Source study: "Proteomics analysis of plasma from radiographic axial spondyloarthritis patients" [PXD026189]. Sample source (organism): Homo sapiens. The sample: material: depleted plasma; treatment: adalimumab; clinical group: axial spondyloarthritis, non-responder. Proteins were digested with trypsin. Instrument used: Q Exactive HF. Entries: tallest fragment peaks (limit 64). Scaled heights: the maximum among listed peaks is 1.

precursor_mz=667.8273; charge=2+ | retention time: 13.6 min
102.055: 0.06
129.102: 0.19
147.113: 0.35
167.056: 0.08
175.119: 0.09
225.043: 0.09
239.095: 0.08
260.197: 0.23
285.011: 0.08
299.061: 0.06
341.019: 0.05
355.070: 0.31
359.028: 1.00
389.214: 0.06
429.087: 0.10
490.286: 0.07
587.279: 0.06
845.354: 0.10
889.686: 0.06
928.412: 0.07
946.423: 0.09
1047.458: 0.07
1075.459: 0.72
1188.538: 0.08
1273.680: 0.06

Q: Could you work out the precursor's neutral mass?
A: The m/z less the proton mass (1.00728), all multiplied by 2, is 1333.640 Da.

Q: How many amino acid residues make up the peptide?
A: Residue count: 11.

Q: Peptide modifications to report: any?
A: Yes, the peptide carries deamidation on Q9.

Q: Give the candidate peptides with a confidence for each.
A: VRESDEETQ[Deamidated]IK
Match probability: 99%
Could also be: none

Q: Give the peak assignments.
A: 102.055 = immonium E, 129.102 = y1-H2O, 147.113 = y1, 260.197 = y2, 490.286 = y4, 587.279 = b5, 845.354 = b7, 928.412 = b8-H2O, 946.423 = b8, 1047.458 = a9, 1075.459 = b9, 1188.538 = b10

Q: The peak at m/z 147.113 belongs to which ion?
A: The identity of the m/z 147.113 peak is y1: the last residue (K), charge 1+.

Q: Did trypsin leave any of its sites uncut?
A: 1 in total, after R2.

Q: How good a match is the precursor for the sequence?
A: Theoretical m/z 667.8253; mass error +2.9 ppm.

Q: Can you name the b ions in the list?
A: b5, b7, b8, b9 and b10.